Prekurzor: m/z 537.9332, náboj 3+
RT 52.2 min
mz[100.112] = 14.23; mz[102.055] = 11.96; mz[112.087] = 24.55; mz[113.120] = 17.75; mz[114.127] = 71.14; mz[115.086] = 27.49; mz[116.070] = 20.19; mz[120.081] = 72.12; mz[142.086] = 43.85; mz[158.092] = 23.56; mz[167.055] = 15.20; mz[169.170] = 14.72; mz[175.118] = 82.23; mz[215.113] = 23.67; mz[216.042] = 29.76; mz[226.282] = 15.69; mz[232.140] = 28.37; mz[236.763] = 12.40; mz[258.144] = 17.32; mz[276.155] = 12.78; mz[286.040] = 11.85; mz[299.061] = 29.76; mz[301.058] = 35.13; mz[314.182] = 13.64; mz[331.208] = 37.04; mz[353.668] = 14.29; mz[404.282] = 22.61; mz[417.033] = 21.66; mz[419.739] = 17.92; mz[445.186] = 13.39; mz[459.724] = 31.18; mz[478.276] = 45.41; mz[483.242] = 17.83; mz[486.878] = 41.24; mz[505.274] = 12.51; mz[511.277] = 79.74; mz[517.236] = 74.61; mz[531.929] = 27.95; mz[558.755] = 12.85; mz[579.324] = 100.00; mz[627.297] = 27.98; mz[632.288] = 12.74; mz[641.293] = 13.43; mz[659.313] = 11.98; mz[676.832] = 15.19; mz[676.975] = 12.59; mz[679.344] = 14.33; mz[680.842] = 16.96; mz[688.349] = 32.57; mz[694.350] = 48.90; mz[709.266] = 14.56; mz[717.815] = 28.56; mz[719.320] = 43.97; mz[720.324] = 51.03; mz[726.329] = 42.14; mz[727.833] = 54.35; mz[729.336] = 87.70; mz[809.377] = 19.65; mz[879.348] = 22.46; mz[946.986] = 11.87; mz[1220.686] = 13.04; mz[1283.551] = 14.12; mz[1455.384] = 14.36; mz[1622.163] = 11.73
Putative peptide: (tmtpro)-VY(ph)RDDTFVGR
Match confidence: 0.99
Competing matches: none in contention
Modifications: a TMTpro tag on the N-terminus and phosphorylation on Y2
Molecular formula: C62[13C]7H108N17[15N]2O23P
Precursor error: -0.1 ppm
Intensity explained: 41%
Bonds covered: 9 of 9
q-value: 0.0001
Species: Homo sapiens
Assignments: 579.324 y5 | 175.118 y1 | 517.236 b5++ | 120.081 immonium F | 694.350 y6 | 478.276 y4 | 331.208 y3 | 459.724 b4++ | 216.042 immonium Y(ph) | 232.140 y2 | 531.929 precursor-H2O+++ | 112.087 immonium R-NH3 | 215.113 y2-NH3 | 158.092 y1-NH3 | 404.282 b1 | 809.377 y7 | 483.242 y8++ | 314.182 y3-NH3 | 641.293 b7++ | 558.755 b6-H2O++ | 632.288 b7-H2O++ | 505.274 precursor-H3PO4+++

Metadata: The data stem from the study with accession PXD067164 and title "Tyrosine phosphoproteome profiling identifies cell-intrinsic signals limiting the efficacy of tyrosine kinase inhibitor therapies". The analysed material came from Homo sapiens. Urea lysis, reduction/alkylation, trypsin digestion, C18 desalting, TMTpro labelling and pooling, anti-phosphotyrosine (4G10, PT-66) immunoprecipitation plus Fe-NTA enrichment; 140-min C18 nanoLC gradient, DDA on Orbitrap Exploris 480. Sample conditions: material: cultured cancer cells; medium: RPMI-1640 with 10% FBS; extract: phosphotyrosine peptide immunoprecipitation then Fe-NTA enrichment. The proteins were cleaved with trypsin. Measured on Orbitrap Exploris 480 (HCD).